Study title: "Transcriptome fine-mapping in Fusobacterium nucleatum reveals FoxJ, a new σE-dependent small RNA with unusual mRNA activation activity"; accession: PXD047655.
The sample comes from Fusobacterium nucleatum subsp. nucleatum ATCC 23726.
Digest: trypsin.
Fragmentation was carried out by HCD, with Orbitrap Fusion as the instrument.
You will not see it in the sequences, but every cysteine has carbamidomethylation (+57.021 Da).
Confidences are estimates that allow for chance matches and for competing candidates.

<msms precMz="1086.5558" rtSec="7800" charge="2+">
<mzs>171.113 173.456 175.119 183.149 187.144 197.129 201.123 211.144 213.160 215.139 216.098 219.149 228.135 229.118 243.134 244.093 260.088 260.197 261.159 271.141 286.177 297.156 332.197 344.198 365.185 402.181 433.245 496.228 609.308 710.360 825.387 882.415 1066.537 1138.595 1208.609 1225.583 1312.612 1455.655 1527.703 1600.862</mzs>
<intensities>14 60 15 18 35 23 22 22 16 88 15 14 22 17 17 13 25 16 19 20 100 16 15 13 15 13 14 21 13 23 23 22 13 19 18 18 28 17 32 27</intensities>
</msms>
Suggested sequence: TLAIFVSQSGETIDTLMSMK
Posterior probability: 0.98
Could also be: n/a
Molecular formula: C94H158N22O32S2
Calculated monoisotopic mass: 2171.0854 Da
Precursor error: +5.4 ppm
Bond coverage: 10 of 19
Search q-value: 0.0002
Residues the ladder does not order: T1-L2, I4-V6, S7-Q8, G10-I13, S18-K20
Annotated peaks: 286.177 -> b3; 215.139 -> b2; 187.144 -> a2; 1527.703 -> y14; 1312.612 -> y12; 825.387 -> y7; 197.129 -> b2-H2O; 710.360 -> y6; 201.123 -> internal ID-CO; 496.228 -> y4; 261.159 -> internal IF; 1225.583 -> y11; 229.118 -> internal ID; 365.185 -> y3; 216.098 -> internal SQ; 332.197 -> internal AIF; 609.308 -> y5